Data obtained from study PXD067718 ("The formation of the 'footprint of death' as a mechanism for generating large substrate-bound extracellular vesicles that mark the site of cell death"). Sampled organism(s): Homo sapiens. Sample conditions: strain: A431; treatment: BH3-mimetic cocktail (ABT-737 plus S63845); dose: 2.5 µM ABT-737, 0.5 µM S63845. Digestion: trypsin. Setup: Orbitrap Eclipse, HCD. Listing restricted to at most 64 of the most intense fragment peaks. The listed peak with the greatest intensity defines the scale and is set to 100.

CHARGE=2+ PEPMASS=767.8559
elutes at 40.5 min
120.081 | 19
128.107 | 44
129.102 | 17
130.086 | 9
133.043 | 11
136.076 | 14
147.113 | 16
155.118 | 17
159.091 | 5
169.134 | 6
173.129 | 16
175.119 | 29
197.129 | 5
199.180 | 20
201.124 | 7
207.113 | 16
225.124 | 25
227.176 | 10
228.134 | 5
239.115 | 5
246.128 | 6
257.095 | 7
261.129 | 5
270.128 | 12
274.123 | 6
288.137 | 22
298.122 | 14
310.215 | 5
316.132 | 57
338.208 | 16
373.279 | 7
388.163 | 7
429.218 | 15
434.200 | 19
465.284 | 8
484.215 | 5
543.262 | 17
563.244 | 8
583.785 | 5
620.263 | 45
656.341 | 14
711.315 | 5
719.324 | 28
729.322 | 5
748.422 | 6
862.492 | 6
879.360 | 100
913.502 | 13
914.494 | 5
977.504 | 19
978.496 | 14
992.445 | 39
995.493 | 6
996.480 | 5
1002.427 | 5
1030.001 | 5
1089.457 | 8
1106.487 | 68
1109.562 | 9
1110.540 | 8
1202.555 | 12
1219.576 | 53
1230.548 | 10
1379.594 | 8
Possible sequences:
1) [Acetyl]-LC[Carbamidomethyl]LNIC[Carbamidomethyl]VGESGDR [90%]
PTMs: acetylation on the N-terminus, carbamidomethylation on C2 and carbamidomethylation on C6 | Theoretical neutral mass: 1533.6916 Da | Precursor error: +3.7 ppm | Matched intensity: 61% | Cleavages seen: 10 of 12 | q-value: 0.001 | Protein: Large ribosomal subunit protein uL5 (RPL11, P62913) | Taxon: Homo sapiens | Order taken from the database: S10-D12
Marked peaks:
mz,ion
879.360,y8
1106.487,y10
316.132,b2
1219.576,y11
620.263,y6
128.107,a1
992.445,y9
175.119,y1
719.324,y7
288.137,a2
434.200,y4
543.262,b4
429.218,b3
298.122,b2-H2O
656.341,b5
1202.555,y11-NH3
133.043,Imm-C(cam)
1379.594,y12
563.244,y5
1089.457,y10-NH3
388.163,int C[Carbamidomethyl]LN
246.128,int C[Carbamidomethyl]L-CO
274.123,int C[Carbamidomethyl]L
228.134,int LN